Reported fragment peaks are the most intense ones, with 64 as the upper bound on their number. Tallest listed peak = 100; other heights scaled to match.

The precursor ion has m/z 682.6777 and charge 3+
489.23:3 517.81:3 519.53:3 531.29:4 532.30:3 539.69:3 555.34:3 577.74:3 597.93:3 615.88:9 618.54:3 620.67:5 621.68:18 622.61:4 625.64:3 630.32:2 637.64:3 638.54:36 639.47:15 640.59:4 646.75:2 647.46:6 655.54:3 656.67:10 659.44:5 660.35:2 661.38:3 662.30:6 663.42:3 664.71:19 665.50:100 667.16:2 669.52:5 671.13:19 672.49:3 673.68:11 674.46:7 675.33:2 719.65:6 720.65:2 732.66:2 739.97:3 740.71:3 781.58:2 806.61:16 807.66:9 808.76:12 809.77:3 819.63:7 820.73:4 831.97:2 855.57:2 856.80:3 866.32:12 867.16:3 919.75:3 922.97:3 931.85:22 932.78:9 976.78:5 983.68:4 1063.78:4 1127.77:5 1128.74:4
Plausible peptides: {"ALMDHDATGASGLSTETIKK": "99%"}
Formula: C85H144N24O32S
Calculated mass: 2045.0099 Da
Precursor error: +0.7 ppm
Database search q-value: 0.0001
Source protein: etheroleic acid synthase (CYP74J1, D8T6U4)
Residues: 225-244
Species: Selaginella moellendorffii
Neutral mass: 2045.011 Da
Order not shown by the fragments: A1-L2, H5-T8, G9-A10, E16-K20
Assigned peaks: 618.54 is y5 | 719.65 is y6 | 806.61 is y7 | 919.75 is y8 | 976.78 is y9 | 1063.78 is y10 | 808.76 is y16²⁺ | 866.32 is y17²⁺ | 931.85 is y18²⁺ | 855.57 is b8 | 983.68 is b10 | 1127.77 is b12 | 664.71 is b14²⁺ | 673.68 is y14-H2O²⁺ | 665.50 is b6-H2O | 720.65 is y6 M+1 | 807.66 is y7 M+1 | 1128.74 is b12 M+1

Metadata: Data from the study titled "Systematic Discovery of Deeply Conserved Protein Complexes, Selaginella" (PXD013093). Organism of origin: Selaginella moellendorffii. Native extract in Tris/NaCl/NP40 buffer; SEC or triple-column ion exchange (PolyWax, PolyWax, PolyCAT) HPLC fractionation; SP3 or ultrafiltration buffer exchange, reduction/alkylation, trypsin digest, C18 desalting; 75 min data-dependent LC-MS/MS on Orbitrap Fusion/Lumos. Proteolysis: trypsin. What were the spectra measured on? Orbitrap Fusion Lumos. Fragment masses are of low resolution, good to about 0.5 m/z.